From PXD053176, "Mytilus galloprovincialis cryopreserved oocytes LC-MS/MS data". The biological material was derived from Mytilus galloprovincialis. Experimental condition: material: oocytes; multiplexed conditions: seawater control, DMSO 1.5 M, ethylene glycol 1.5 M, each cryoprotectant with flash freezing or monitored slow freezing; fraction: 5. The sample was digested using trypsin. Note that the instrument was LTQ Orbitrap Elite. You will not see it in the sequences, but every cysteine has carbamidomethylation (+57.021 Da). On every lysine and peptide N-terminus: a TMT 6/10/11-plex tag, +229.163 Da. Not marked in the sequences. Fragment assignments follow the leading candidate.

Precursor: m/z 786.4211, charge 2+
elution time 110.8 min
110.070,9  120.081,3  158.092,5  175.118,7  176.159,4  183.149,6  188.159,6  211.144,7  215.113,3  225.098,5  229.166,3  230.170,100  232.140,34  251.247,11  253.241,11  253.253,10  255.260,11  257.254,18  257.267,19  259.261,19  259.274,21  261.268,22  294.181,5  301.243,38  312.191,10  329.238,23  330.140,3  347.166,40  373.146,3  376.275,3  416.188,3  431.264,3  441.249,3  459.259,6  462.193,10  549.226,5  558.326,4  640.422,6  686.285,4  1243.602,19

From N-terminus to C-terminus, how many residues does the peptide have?
Length: 12 residues.

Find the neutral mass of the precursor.
1570.828 Da, found by subtracting 1.00728 from the m/z and multiplying the difference by 2.

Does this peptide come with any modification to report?
Yes. To be listed: deamidation on N9.

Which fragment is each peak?
| m/z | ion |
|---|---|
| 175.118 | y1 |
| 232.140 | y2 |
| 347.166 | y3 |
| 462.193 | y4 |
| 549.226 | y5 |
| 686.285 | y6 |
| 1243.602 | y11 |
| 329.238 | b1 |
| 640.422 | b4 |
| 158.092 | y1-NH3 |
| 215.113 | y2-NH3 |
| 330.140 | y3-NH3 |
| 301.243 | a1 |
| 294.181 | internal PLT-H2O |
| 312.191 | internal PLT |
| 459.259 | internal PLTF |
| 558.326 | internal PLTFV |
| 110.070 | Imm-H |
| 120.081 | Imm-F |
| 230.170 | tag ion |

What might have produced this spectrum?
1) VPLTFVHSN[Deamidated]DGR - 99%

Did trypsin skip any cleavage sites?
No missed cleavages.

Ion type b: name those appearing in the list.
b1 and b4.